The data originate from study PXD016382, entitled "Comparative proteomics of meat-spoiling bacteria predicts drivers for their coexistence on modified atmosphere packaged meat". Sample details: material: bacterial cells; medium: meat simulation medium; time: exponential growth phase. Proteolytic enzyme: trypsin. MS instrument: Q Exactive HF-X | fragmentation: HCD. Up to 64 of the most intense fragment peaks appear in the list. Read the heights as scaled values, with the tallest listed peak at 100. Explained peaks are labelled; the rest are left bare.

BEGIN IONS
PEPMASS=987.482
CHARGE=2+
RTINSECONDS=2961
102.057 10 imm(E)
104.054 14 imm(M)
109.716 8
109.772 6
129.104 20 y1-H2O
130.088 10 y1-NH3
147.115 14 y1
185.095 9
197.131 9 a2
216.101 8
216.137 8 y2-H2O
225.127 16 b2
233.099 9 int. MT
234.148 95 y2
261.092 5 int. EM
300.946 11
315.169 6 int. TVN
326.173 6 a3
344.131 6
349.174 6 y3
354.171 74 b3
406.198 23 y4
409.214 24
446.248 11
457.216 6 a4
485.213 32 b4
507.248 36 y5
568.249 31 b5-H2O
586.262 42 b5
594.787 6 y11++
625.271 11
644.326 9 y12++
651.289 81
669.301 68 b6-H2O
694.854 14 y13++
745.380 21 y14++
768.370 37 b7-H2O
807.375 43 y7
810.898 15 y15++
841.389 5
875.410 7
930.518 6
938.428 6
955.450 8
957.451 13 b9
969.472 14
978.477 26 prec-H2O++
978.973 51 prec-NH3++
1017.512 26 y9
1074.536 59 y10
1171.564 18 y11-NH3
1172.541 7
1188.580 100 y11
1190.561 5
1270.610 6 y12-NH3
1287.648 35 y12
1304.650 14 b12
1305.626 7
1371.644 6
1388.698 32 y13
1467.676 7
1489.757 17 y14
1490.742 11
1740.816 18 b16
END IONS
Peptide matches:
1) [Gln->pyro-Glu]-QIEMTTVNGPIHYTGDSK, 99%
Mods: cyclisation to pyroglutamate on the N-terminus
Elemental formula: C85H132N22O30S
Backbone bonds with an ion: 15 of 17
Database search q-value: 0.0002